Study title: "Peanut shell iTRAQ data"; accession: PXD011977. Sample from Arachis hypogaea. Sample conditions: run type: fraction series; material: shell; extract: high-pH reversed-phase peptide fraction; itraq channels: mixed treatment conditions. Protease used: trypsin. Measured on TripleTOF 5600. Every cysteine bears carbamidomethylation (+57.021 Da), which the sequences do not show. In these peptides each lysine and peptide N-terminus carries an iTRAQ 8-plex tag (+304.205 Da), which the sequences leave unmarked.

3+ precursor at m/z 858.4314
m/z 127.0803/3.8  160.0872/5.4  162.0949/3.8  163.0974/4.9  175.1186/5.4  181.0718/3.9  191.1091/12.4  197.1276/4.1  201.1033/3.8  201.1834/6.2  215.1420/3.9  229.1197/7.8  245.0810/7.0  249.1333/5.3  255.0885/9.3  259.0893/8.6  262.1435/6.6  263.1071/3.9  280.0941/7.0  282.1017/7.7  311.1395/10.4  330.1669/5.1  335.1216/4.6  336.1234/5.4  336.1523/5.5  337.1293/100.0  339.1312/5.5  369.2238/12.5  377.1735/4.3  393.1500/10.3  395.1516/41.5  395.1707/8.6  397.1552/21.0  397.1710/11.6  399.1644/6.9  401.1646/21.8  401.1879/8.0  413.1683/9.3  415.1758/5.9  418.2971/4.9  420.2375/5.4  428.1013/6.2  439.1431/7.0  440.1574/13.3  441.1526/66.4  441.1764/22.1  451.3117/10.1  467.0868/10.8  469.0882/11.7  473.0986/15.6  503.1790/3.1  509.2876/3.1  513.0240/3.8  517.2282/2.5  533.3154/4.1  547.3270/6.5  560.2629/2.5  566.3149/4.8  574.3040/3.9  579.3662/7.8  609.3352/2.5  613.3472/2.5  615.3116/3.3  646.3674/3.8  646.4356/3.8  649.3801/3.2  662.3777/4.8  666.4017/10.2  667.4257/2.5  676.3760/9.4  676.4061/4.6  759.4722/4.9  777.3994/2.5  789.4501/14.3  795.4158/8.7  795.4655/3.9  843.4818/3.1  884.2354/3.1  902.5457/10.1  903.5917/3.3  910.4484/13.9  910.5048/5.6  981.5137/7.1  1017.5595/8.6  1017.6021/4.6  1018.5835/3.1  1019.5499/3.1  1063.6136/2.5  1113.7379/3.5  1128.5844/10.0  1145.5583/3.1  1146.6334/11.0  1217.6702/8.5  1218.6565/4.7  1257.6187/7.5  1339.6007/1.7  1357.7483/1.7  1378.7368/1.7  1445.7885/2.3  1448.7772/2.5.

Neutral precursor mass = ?
2572.272 Da, from (m/z − 1.00728) × 3.

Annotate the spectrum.
175.1186 (y1) | 369.2238 (y3) | 418.2971 (b1) | 547.3270 (b2) | 579.3662 (y5) | 649.3801 (y6-NH3) | 666.4017 (y6) | 676.3760 (b3) | 777.3994 (y7-H2O) | 789.4501 (b4) | 795.4158 (y7) | 902.5457 (b5) | 910.4484 (y8) | 981.5137 (y9) | 1017.5595 (b6) | 1128.5844 (y10) | 1146.6334 (b7) | 1217.6702 (b8) | 1218.6565 (b8 13C) | 1257.6187 (y11) | 1339.6007 (y12-NH3) | 1445.7885 (b10)

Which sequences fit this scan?
IEELLDEAVEFADESPLPPR
P(correct): 99%

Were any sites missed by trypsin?
There are none.

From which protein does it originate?
Pyruvate dehydrogenase E1 component subunit alpha (Ahy_B02g057704, A0A445ACP5), residues 320 to 339.

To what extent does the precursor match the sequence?
By calculation the m/z is 858.4478, which means an error of -19.1 ppm.

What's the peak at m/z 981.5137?
That's y9 at m/z 981.5137, in other words the last 9 residues (ADESPLPPR), charge 1+.